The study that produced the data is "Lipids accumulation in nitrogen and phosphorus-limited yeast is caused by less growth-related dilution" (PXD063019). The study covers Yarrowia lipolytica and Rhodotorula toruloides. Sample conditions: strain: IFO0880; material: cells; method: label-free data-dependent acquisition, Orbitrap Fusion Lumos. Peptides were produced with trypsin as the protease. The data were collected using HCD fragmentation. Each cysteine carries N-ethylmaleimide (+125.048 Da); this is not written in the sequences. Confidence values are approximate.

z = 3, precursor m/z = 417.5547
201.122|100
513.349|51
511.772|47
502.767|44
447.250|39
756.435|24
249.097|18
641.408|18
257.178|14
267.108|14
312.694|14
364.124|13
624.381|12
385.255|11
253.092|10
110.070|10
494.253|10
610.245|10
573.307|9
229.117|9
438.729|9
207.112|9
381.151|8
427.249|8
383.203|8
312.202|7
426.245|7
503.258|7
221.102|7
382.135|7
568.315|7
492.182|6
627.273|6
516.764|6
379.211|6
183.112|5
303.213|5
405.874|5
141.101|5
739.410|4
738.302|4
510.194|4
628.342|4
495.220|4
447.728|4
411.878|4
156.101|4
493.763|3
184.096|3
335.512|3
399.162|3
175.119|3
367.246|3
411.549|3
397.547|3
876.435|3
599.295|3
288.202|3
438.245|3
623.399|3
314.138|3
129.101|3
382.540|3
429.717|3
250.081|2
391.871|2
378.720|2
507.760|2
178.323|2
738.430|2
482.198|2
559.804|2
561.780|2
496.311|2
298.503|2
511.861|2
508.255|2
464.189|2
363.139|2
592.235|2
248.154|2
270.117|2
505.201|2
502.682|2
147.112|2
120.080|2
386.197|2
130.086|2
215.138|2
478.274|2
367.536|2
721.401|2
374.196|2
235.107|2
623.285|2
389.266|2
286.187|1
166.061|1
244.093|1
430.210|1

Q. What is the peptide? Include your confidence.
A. DLEHDQPLRK
Estimated confidence: 99%
Other possibilities: nothing close

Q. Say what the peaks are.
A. {"immonium H": 110.070, "y1-H2O+": 129.101, "y1-NH3+": 130.086, "y1+": 147.112, "a2+": 201.122, "b2+": 229.117, "internal DQ": 244.093, "internal EH-H2O": 249.097, "internal HD": 253.092, "y4++": 257.178, "internal EH": 267.108, "y2-NH3+": 286.187, "y7+++": 298.503, "y2+": 303.213, "y5-NH3++": 312.694, "internal EHD-H2O": 364.124, "internal PLR": 367.246, "y6++": 378.720, "y9+++": 379.211, "internal HDQ": 381.151, "internal EHD": 382.135, "prec-H2O+++": 411.549, "prec-NH3+++": 411.878, "y7-H2O++": 438.245, "y7++": 447.250, "b4+": 495.220, "y8-H2O++": 502.767, "y8-NH3++": 503.258, "internal EHDQ": 510.194, "y8++": 511.772, "y4+": 513.349, "y9-NH3++": 559.804, "y9++": 568.315, "b5-H2O+": 592.235, "b5+": 610.245, "y5-NH3+": 624.381, "y5+": 641.408, "b6+": 738.302, "y6-H2O+": 738.430, "y6-NH3+": 739.410, "y6+": 756.435}